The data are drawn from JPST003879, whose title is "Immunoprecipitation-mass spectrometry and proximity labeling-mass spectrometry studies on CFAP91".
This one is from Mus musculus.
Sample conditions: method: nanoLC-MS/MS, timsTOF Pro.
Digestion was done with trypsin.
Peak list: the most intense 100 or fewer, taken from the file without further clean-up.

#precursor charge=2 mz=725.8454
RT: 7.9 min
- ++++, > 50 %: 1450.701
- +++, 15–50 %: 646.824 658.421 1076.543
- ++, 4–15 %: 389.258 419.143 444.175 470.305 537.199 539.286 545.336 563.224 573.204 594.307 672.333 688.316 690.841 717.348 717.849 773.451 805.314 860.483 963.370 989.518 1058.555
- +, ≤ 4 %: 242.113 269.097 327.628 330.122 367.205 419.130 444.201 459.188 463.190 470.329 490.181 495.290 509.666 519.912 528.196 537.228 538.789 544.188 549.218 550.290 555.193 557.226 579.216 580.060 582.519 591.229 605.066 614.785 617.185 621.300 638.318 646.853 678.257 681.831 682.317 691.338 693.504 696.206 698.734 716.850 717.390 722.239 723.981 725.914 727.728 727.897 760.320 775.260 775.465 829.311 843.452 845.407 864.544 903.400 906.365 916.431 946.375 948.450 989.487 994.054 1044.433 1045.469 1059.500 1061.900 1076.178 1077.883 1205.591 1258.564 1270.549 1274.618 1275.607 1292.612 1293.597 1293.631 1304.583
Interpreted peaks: 389.258 y3, 444.175 b5-H2O, 470.305 y4-H2O, 538.789 y10^2+, 539.286 y10^2+ iso1, 545.336 y5, 563.224 a6, 573.204 b6-H2O, 591.229 b6, 594.307 y11-H2O^2+, 638.318 y12-NH3^2+, 646.824 y12^2+, 658.421 y6, 678.257 b7, 681.831 y13-NH3^2+, 716.850 parent-H2O^2+, 717.348 parent-NH3^2+, 717.849 parent-NH3^2+ iso1, 773.451 y7, 775.260 b8-H2O, 843.452 y8-NH3, 860.483 y8, 906.365 b9, 963.370 b10, 989.518 y9, 1044.433 b11-H2O, 1058.555 y10-H2O, 1076.543 y10, 1205.591 y11, 1274.618 y12-H2O, 1292.612 y12, 1304.583 b13, 1450.701 parent
Candidate: ASSESESDLGVNKK
Match confidence: very strong, 99%
Formula: C58H99N17O26
Matched intensity: 68%
Source protein: Cylicin-1 (Cylc1, A0A1B0GR13)
Residues: 491-504
Neutral mass: 1449.676 Da
Cleavage: one end was not made by the enzyme